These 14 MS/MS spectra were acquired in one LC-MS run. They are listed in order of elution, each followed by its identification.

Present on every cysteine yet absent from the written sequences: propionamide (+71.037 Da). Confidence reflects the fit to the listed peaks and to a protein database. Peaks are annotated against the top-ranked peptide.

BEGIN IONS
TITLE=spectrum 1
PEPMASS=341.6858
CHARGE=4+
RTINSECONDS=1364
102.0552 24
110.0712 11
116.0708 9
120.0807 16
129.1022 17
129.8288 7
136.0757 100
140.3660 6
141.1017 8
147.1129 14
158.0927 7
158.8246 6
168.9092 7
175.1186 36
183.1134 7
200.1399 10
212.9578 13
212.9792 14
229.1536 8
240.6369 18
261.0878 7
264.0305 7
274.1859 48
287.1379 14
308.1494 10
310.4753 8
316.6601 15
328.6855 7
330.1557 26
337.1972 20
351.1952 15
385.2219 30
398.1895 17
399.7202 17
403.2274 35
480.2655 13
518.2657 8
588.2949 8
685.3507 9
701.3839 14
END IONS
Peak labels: 175.1186 = y1; 274.1859 = y2; 403.2274 = y3; 129.1022 = b2++; 588.2949 = b5; 701.3839 = b6; 351.1952 = b6++; 399.7202 = b7++; 158.0927 = y1-NH3; 385.2219 = y3-H2O; 102.0552 = imm(E); 136.0757 = imm(Y)
Proposed peptides:
  KKSEDLPYEVR - 0.99
Modifications: none | Chemical formula: C60H98N16O20 | Bond coverage: 7 of 10 | Neutral mass: 1362.714 Da | Order taken from the database: S3-D5

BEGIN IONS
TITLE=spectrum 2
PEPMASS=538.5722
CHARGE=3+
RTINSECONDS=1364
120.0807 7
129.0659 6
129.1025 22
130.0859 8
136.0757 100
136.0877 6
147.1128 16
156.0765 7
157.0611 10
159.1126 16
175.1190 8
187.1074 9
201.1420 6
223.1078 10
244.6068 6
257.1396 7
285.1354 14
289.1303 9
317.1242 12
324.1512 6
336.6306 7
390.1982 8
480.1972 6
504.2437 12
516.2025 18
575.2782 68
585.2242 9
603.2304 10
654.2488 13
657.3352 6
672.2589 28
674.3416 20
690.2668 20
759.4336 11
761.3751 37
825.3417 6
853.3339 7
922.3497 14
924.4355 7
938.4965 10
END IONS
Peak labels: 147.1128 = y1; 390.1982 = y3; 504.2437 = y4; 575.2782 = y5; 674.3416 = y6; 761.3751 = y7; 924.4355 = y8; 285.1354 = b2; 516.2025 = b4; 603.2304 = b5; 690.2668 = b6; 853.3339 = b7; 129.1025 = y1-H2O; 130.0859 = y1-NH3; 324.1512 = b3-H2O; 585.2242 = b5-H2O; 672.2589 = b6-H2O; 336.6306 = b6-H2O++; 922.3497 = b8-H2O; 257.1396 = a2; 159.1126 = int SV-CO; 187.1074 = int SV; 120.0807 = imm(F); 136.0757 = imm(Y)
Proposed peptides:
  HFGCSSYSVANNEK - 0.99
Modifications: only the fixed ones | Chemical formula: C68H100N20O24S | Bond coverage: 10 of 13 | Neutral mass: 1612.695 Da | Order taken from the database: H1-F2, G3-C4, N12-E13

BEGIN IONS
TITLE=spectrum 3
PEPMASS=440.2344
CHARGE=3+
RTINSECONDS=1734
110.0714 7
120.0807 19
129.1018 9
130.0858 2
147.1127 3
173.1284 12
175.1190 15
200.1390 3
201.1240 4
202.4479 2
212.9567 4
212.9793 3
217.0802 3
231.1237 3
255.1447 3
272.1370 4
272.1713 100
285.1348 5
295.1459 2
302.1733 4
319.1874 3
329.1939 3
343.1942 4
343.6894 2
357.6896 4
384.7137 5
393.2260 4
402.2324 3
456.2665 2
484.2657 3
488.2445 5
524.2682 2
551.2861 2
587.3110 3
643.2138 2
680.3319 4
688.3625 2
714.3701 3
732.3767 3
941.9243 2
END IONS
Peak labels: 175.1190 = y1; 272.1713 = y2; 488.2445 = y4; 587.3110 = y5; 688.3625 = y6; 200.1390 = b2; 484.2657 = b4; 732.3767 = b6; 524.2682 = b9++; 255.1447 = y2-NH3; 319.1874 = b3-H2O; 714.3701 = b6-H2O; 357.6896 = b6-H2O++; 173.1284 = int TV-CO; 201.1240 = int TV; 217.0802 = int TD; 285.1348 = int HF; 295.1459 = int FF; 110.0714 = imm(H); 120.0807 = imm(F)
Proposed peptides:
  AKHFFTVTDPR - 0.99
Modifications: none | Chemical formula: C61H91N17O16 | Bond coverage: 7 of 10 | Neutral mass: 1317.681 Da | Order taken from the database: A1-K2, H3-F4, T8-D9

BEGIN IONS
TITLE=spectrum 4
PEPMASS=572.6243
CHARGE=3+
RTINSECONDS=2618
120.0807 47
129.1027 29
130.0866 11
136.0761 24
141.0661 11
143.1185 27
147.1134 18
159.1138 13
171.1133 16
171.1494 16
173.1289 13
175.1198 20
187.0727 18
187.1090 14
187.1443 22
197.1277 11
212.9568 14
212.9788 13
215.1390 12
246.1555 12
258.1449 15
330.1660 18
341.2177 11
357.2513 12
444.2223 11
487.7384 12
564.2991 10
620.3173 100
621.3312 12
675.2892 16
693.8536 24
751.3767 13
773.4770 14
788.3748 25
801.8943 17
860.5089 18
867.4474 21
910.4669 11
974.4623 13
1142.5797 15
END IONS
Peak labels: 175.1198 = y1; 246.1555 = y2; 1142.5797 = y10; 620.3173 = y11++; 693.8536 = y12++; 751.3767 = y13++; 801.8943 = y14++; 215.1390 = b2; 330.1660 = b3; 197.1277 = b2-H2O; 187.1443 = a2; 187.0727 = int AD; 120.0807 = imm(F)
Proposed peptides:
  LTDFPPIKDQADEAR - 0.99
Modifications: none | Chemical formula: C75H118N20O26 | Bond coverage: 7 of 14 | Neutral mass: 1714.851 Da | Order taken from the database: P6-E13

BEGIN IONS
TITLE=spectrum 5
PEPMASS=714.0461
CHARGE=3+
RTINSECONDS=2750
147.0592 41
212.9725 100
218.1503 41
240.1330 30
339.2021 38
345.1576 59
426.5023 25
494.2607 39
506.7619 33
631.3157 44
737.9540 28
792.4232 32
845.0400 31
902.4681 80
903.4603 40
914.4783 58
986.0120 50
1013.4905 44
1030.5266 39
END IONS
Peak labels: 218.1503 = y2; 494.2607 = y4; 631.3157 = y5; 902.4681 = y8; 1030.5266 = y9; 792.4232 = y15++; 345.1576 = b3; 914.4783 = b9; 1013.4905 = y9-NH3; 506.7619 = y9-H2O++
Proposed peptides:
  AVCVLKGDGPVQGTIHFEAK - 0.90
Modifications: only the fixed ones | Chemical formula: C95H154N26O28S | Bond coverage: 8 of 19 | Neutral mass: 2139.116 Da | Order taken from the database: A1-C3, V4-L5, K6-G9, P10-V11, G13-I15, F17-E18, A19-K20

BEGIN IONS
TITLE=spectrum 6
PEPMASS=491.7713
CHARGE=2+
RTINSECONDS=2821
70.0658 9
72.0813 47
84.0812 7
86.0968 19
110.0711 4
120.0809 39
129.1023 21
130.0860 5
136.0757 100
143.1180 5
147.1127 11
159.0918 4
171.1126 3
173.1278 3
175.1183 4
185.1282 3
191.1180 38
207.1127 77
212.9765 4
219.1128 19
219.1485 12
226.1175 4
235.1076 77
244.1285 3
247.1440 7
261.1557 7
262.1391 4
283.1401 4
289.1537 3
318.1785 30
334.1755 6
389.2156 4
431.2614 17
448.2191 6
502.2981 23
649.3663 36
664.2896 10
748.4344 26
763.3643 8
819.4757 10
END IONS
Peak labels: 147.1127 = y1; 261.1557 = y2; 318.1785 = y3; 431.2614 = y4; 502.2981 = y5; 649.3663 = y6; 748.4344 = y7; 819.4757 = y8; 235.1076 = b2; 334.1755 = b3; 129.1023 = y1-H2O; 130.0860 = y1-NH3; 244.1285 = y2-NH3; 207.1127 = a2; 143.1180 = int AV-CO; 171.1126 = int AV; 185.1282 = int AL; 191.1180 = int FA-CO; 219.1128 = int FA; 219.1485 = int VF-CO; 247.1440 = int VF; 389.2156 = int AVFA; 72.0813 = imm(V); 84.0812 = imm(K-NH3); 86.0968 = imm(L/I); 120.0809 = imm(F); 136.0757 = imm(Y)
Proposed peptides:
  YAVFALGNK - 0.99
Modifications: none | Chemical formula: C47H71N11O12 | Bond coverage: 8 of 8 | Neutral mass: 981.528 Da | Order taken from the database: none

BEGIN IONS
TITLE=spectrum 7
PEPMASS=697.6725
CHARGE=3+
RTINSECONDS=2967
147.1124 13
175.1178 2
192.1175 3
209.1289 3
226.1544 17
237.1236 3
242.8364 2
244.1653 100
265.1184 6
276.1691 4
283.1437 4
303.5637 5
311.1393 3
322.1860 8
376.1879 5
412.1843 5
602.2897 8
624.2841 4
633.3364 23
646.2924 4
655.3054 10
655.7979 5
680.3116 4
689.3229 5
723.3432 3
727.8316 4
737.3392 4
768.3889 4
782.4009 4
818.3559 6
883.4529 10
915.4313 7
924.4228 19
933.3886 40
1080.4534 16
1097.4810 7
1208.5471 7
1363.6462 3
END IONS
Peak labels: 147.1124 = y1; 244.1653 = y2; 782.4009 = y6; 883.4529 = y7; 237.1236 = b4++; 602.2897 = b5; 689.3229 = b6; 818.3559 = b7; 933.3886 = b8; 1080.4534 = b9; 1208.5471 = b10; 655.3054 = b11++; 924.4228 = b15++; 226.1544 = y2-H2O; 646.2924 = b11-H2O++; 727.8316 = b12-H2O++; 915.4313 = b15-H2O++; 265.1184 = int TY; 276.1691 = int FK; 283.1437 = int YF-CO; 311.1393 = int YF; 376.1879 = int FLD; 412.1843 = int TYF
Proposed peptides:
  RSTQESEDFKTYFLDPK - 0.99
Modifications: none | Chemical formula: C93H139N23O32 | Bond coverage: 10 of 16 | Neutral mass: 2089.996 Da | Order taken from the database: R1-Q4, Y12-D15

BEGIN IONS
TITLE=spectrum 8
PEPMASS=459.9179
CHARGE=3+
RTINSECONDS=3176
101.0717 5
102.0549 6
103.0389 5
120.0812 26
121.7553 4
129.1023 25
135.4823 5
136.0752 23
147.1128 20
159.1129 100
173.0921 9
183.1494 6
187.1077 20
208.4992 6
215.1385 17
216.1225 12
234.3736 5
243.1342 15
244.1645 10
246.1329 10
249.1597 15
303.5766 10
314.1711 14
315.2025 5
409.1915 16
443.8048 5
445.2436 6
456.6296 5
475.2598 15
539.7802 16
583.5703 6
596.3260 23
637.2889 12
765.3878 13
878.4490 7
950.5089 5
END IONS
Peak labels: 147.1128 = y1; 637.2889 = y5; 765.3878 = y6; 475.2598 = y8++; 539.7802 = y9++; 596.3260 = y10++; 187.1077 = b2; 129.1023 = y1-H2O; 159.1129 = a2; 215.1385 = int IE-CO; 243.1342 = int IE; 314.1711 = int IEA; 102.0549 = imm(E); 120.0812 = imm(F)
Proposed peptides:
  SVIEALKDNFNK - 0.99
Modifications: none | Chemical formula: C61H100N16O20 | Bond coverage: 6 of 11 | Neutral mass: 1376.732 Da | Order taken from the database: S1-V2, A5-L6, D8-N11

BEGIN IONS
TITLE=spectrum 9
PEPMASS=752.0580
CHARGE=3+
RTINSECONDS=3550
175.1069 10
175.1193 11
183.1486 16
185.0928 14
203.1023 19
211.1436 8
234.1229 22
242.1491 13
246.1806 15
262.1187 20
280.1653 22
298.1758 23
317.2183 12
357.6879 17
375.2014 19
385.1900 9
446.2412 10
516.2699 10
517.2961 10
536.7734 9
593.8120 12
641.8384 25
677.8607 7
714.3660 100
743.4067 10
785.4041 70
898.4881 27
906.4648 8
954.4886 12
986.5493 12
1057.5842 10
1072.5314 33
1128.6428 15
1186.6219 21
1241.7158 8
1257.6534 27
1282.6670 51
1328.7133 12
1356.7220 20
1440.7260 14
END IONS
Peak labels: 175.1193 = y1; 516.2699 = y4; 714.3660 = y6; 357.6879 = y6++; 785.4041 = y7; 898.4881 = y8; 1072.5314 = y9; 536.7734 = y9++; 1282.6670 = y11; 641.8384 = y11++; 1440.7260 = y13; 203.1023 = b2; 185.0928 = b2-H2O; 298.1758 = b3-H2O; 954.4886 = b10-H2O; 175.1069 = a2; 183.1486 = int PI-CO; 211.1436 = int PI; 242.1491 = int IQ; 385.1900 = int PIC
Proposed peptides:
  TTIQGAEISAPICIAPTGFHR - 0.90
Modifications: only the fixed ones | Chemical formula: C99H160N28O30S | Bond coverage: 9 of 20 | Neutral mass: 2253.152 Da | Order taken from the database: I3-I8, S9-A10, P11-I12, P16-T17, G18-H20

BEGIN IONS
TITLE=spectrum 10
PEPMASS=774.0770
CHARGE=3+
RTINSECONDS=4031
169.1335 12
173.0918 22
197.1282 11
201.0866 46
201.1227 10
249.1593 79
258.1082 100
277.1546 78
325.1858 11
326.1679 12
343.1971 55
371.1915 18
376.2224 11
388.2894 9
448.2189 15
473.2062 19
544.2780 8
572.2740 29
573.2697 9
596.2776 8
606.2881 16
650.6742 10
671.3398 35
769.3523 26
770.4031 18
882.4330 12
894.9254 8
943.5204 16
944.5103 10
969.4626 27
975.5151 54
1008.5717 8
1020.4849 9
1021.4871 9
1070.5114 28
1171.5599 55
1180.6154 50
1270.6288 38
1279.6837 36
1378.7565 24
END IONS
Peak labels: 388.2894 = y3; 1008.5717 = y9; 1180.6154 = y11; 1279.6837 = y12; 1378.7565 = y13; 975.5151 = y18++; 201.0866 = b2; 258.1082 = b3; 371.1915 = b4; 943.5204 = y18-CH4SO++; 173.0918 = a2; 343.1971 = a4; 326.1679 = int PVE; 473.2062 = int PVEM[+15.9949]; 572.2740 = int PVEM[+15.9949]V; 671.3398 = int PVEM[+15.9949]VV
Proposed peptides:
  AEGIPVEM[+15.9949]VVVGDDSAFTVLKK - 0.90
Modifications: oxidation on M8 | Chemical formula: C103H170N24O34S | Bond coverage: 8 of 21 | Neutral mass: 2319.209 Da | Order taken from the database: A1-E2, P5-V9, G12-D13, D14-V19, L20-K22
Apparently also in the isolation window: LYVTTSLYSAWDK, charge 2, m/z 773.90; its peaks: 277.1546 = b2; 376.2224 = b3; 448.2189 = y3; 606.2881 = y5; 769.3523 = y6; 882.4330 = y7; 969.4626 = y8; 1070.5114 = y9; 1171.5599 = y10; 1270.6288 = y11

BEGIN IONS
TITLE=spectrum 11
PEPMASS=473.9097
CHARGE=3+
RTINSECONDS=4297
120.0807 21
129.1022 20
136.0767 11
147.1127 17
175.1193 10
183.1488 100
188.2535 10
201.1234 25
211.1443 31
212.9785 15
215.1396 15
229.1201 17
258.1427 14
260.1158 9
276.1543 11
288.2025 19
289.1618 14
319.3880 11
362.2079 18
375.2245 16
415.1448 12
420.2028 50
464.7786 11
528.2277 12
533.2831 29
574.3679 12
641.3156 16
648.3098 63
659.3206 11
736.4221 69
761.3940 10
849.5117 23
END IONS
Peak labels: 175.1193 = y1; 289.1618 = y2; 420.2028 = y3; 533.2831 = y4; 648.3098 = y5; 761.3940 = y6; 201.1234 = b2; 659.3206 = b6; 528.2277 = b5-H2O; 641.3156 = b6-H2O
Proposed peptides:
  LSDETLLDIMNR - 0.99
Modifications: none | Chemical formula: C59H102N16O22S | Bond coverage: 7 of 11 | Neutral mass: 1418.707 Da | Order taken from the database: L1-S2, D3-L6

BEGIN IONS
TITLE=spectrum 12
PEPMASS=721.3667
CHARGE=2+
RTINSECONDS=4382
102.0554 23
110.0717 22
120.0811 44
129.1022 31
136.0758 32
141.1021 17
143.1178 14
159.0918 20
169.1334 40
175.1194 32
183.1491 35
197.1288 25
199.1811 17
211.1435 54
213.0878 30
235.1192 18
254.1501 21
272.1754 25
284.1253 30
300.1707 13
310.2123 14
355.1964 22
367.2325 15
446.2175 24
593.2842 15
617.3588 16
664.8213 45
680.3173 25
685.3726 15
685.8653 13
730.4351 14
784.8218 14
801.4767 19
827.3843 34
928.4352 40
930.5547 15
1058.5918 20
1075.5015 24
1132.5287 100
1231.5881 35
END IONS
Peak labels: 175.1194 = y1; 446.2175 = y3; 593.2842 = y4; 680.3173 = y5; 827.3843 = y6; 928.4352 = y7; 1075.5015 = y8; 1132.5287 = y9; 1231.5881 = y10; 664.8213 = y11++; 211.1435 = b2; 310.2123 = b3; 367.2325 = b4; 183.1491 = a2; 169.1334 = int PV-CO; 197.1288 = int PV; 254.1501 = int PVG; 120.0811 = imm(F)
Proposed peptides:
  LPVGFTFSFPCR - 0.99
Modifications: only the fixed ones | Chemical formula: C69H100N16O16S | Bond coverage: 10 of 11 | Neutral mass: 1440.719 Da | Order taken from the database: P10-C11

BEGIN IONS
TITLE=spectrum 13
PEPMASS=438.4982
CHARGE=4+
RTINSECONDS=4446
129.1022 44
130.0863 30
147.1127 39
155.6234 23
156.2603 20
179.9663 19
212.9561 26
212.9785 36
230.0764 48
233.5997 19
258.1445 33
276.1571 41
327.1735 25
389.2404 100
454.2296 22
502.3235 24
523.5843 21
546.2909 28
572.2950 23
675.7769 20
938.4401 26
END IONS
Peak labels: 147.1127 = y1; 276.1571 = y2; 389.2404 = y3; 502.3235 = y4; 230.0764 = b2; 454.2296 = b8++; 546.2909 = b10++; 129.1022 = y1-H2O; 130.0863 = y1-NH3; 258.1445 = y2-H2O
Proposed peptides:
  DNLDKLHALASALLEK - 0.90
Modifications: none | Chemical formula: C77H131N21O25 | Bond coverage: 7 of 15 | Neutral mass: 1749.964 Da | Order taken from the database: D1-N2, L3-A8, L9-A10, S11-A12

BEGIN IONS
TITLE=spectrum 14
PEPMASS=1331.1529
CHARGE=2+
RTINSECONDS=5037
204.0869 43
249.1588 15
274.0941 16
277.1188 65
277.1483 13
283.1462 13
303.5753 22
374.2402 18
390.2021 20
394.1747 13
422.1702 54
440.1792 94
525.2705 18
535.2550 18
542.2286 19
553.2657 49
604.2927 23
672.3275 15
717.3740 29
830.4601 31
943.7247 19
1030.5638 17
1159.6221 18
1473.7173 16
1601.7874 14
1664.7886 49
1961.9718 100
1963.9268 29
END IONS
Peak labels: 374.2402 = y3; 604.2927 = y5; 717.3740 = y6; 830.4601 = y7; 1030.5638 = y9; 1159.6221 = y10; 1664.7886 = y14; 1961.9718 = y17; 277.1188 = b2; 440.1792 = b3; 553.2657 = b4; 422.1702 = b3-H2O; 535.2550 = b4-H2O; 525.2705 = a4
Proposed peptides:
  EFYLFPTVFDENESLLLDDNIK - 0.99
Modifications: none | Chemical formula: C124H181N25O40 | Bond coverage: 11 of 21 | Neutral mass: 2660.291 Da | Order taken from the database: E1-F2, P6-V8, F9-N12, S14-L15, N20-K22

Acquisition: Sample species: Bos taurus. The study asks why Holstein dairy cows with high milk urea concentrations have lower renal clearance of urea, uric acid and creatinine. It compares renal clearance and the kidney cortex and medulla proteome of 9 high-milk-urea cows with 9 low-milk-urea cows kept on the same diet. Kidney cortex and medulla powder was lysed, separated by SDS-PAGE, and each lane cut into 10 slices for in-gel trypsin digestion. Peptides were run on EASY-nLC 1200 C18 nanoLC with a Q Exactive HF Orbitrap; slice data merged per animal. Conditions of this sample: strain: German Holstein; material: kidney cortex and medulla; medium: total mixed ration, 15% crude protein. Digest: trypsin. Instrument used: Q Exactive HF.